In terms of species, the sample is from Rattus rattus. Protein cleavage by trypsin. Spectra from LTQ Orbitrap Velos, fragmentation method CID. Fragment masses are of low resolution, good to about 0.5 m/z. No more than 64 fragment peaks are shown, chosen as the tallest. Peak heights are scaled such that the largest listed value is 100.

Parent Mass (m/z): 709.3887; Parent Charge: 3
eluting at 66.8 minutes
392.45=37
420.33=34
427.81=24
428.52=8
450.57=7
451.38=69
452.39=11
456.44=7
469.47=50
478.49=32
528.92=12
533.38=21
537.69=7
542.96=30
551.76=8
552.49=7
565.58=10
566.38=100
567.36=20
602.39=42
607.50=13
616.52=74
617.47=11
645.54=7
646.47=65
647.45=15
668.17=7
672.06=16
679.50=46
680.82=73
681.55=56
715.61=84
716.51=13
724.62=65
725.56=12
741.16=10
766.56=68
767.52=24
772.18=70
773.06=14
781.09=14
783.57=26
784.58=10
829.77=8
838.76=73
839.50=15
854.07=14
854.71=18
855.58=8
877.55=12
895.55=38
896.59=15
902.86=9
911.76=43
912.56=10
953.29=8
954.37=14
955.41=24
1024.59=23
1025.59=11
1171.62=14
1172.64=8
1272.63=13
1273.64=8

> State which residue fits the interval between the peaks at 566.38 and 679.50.
The separation is 113.12, consistent with leucine or isoleucine (L/I) at residue mass 113.08.

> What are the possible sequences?
[iTRAQ8plex]-DILHATFEESLDK[iTRAQ8plex]
How sure: secure, 99%
Next best: nothing close

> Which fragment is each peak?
[(451.38, "y1"), (566.38, "y2"), (679.50, "y3"), (766.56, "y4"), (895.55, "y5"), (1024.59, "y6"), (1171.62, "y7"), (1272.63, "y8"), (741.16, "y10^2+"), (854.07, "y12^2+"), (420.33, "b1"), (533.38, "b2"), (646.47, "b3"), (783.57, "b4"), (427.81, "b5^2+"), (478.49, "b6^2+"), (551.76, "b7^2+"), (616.52, "b8^2+"), (680.82, "b9^2+"), (724.62, "b10^2+"), (781.09, "b11^2+"), (838.76, "b12^2+"), (877.55, "y5-18"), (469.47, "b6-18^2+"), (542.96, "b7-18^2+"), (607.50, "b8-18^2+"), (672.06, "b9-18^2+"), (715.61, "b10-18^2+"), (772.18, "b11-18^2+"), (392.45, "b4^2+ or a1"), (452.39, "y1 isotope"), (567.36, "y2 isotope"), (647.45, "b3 isotope"), (767.52, "y4 isotope"), (784.58, "b4 isotope"), (896.59, "y5 isotope"), (1025.59, "y6 isotope"), (1172.64, "y7 isotope"), (1273.64, "y8 isotope")]

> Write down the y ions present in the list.
y1, y2, y3, y4, y5, y6, y7, y8, y10 and y12.

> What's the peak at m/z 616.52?
The identity of the m/z 616.52 peak is b8^2+: the first 8 residues (DILHATFE), charge 2+.

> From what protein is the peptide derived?
General transcription factor 3C polypeptide 1 (Gtf3c1, Q63505, Rattus norvegicus), residues 1292 to 1304.